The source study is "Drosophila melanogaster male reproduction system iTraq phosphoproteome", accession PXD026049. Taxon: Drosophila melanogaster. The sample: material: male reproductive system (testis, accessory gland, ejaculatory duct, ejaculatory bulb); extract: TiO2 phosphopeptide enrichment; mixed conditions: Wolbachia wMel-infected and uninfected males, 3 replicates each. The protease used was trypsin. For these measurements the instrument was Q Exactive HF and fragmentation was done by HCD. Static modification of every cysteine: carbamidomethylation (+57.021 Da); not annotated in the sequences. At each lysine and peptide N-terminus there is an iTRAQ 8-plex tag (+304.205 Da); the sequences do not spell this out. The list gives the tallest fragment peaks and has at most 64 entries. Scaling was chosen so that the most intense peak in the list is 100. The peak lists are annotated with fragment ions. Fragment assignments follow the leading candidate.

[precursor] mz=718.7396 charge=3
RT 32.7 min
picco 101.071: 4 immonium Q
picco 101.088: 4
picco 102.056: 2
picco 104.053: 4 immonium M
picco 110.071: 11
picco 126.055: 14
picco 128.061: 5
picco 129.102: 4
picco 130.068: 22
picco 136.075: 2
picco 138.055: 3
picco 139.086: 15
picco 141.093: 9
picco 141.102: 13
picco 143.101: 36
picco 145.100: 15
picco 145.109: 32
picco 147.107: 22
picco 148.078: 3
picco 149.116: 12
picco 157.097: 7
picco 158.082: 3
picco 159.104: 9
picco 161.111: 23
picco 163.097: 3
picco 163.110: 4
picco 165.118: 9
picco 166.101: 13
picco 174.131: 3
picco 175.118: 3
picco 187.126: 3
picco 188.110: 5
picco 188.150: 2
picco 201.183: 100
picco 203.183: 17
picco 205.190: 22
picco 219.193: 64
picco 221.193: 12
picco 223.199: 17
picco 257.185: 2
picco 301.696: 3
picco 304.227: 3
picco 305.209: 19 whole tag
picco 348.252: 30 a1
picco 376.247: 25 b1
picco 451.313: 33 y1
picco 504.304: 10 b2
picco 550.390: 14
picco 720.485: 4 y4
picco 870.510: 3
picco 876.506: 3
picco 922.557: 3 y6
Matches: {"AQS[+79.9663]KEAMAVVK": 0.99}
Error: -3.6 ppm
Explained intensity: 19%
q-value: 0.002
Taxon: Drosophila melanogaster